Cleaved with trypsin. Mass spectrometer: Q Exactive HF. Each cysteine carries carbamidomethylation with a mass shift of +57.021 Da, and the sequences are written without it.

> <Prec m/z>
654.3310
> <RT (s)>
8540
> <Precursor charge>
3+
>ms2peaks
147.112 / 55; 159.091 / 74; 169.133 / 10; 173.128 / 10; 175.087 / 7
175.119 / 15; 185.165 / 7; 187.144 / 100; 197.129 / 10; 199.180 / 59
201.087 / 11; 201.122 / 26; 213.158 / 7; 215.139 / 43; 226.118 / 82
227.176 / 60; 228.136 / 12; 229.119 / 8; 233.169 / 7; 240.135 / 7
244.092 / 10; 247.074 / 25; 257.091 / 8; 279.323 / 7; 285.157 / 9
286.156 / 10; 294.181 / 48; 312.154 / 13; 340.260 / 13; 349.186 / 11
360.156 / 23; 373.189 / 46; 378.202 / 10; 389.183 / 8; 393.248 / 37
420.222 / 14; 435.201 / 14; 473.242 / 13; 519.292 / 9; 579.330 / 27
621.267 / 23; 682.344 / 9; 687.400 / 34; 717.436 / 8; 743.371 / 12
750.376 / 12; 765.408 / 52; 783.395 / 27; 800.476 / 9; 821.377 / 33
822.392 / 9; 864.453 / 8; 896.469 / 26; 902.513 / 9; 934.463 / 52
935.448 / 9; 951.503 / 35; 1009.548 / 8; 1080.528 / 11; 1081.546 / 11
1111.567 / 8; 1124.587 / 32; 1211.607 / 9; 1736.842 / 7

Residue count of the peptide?
The peptide has 15 residues.

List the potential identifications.
TLYPQFMESVWWVFK
Probability correct: 0.99
Could also be: none

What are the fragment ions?
147.112 = y1, 159.091 = imm W, 187.144 = a2, 197.129 = y3++, 215.139 = b2, 294.181 = y2, 373.189 = PQF internal, 378.202 = b3, 389.183 = YPQ internal, 393.248 = y3, 579.330 = y4, 750.376 = b6, 765.408 = y5, 783.395 = y12-H2O++, 951.503 = y7, 1211.607 = y9

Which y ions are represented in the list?
y1, y2, y3, y4, y5, y7 and y9.

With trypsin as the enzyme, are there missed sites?
The peptide contains none.

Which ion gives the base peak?
The ion a2 accounts for m/z 187.144: the first 2 residues (TL), charge 1+, minus CO.

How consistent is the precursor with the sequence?
m/z (calc) = 654.3271; error = +6.0 ppm.